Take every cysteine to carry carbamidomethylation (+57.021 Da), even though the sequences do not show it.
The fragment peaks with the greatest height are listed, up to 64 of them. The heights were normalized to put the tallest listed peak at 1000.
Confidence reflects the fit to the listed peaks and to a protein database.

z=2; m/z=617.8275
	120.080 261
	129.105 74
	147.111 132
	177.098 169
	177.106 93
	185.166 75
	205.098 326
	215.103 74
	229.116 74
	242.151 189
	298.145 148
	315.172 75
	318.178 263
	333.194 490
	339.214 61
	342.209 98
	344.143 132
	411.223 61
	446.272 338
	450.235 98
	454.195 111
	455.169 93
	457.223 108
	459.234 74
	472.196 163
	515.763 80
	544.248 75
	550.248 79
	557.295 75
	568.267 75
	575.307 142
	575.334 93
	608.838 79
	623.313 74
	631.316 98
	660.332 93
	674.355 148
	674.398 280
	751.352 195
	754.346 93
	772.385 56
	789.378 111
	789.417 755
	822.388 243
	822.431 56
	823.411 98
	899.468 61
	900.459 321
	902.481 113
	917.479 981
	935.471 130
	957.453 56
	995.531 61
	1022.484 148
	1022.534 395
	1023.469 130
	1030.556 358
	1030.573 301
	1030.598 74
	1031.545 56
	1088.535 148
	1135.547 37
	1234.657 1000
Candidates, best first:
- GFLQDVEIWK	99%
PTMs: none; Molecular formula: C59H87N13O16; Explained intensity: 52%; Cleavages seen: 8 of 9; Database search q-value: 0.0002
Assignments:
immonium F: 120.080
y1: 147.111
b2: 205.098
internal DV: 215.103
internal VE: 229.116
internal LQ: 242.151
b3: 318.178
y2: 333.194
internal DVE: 344.143
y3: 446.272
y7-H2O²⁺: 450.235
y7²⁺: 459.234
b5-NH3: 544.248
y4: 575.307
b6: 660.332
y5: 674.398
y6-NH3: 772.385
b7: 789.378
y6: 789.417
y7-H2O: 899.468
y7-NH3: 900.459
y7: 917.479
y8: 1030.556
b9: 1088.535

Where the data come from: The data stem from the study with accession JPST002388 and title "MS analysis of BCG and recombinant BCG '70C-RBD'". The study checks expression of a recombinant fusion protein (MPB70 C-terminal region with the SARS-CoV-2 spike receptor-binding domain) in Mycobacterium bovis BCG. Culture filtrate and cell lysate of parental BCG and recombinant BCG 70C-RBD were separated by SDS-PAGE, and bands near 40 and 60 kDa were analysed by LC-MS/MS. Sauton medium cultures; culture filtrate and cell lysate separated by SDS-PAGE; 40 and 60 kDa bands excised, reduced, alkylated, in-gel trypsin digestion; nanoLC on TripleTOF 5600+ in data-dependent mode. The sample: organism: Mycobacterium bovis BCG; medium: Sauton medium; extract: SDS-PAGE gel band, in-gel trypsin digest. Digestion of the proteins employed trypsin. Run on TripleTOF 5600.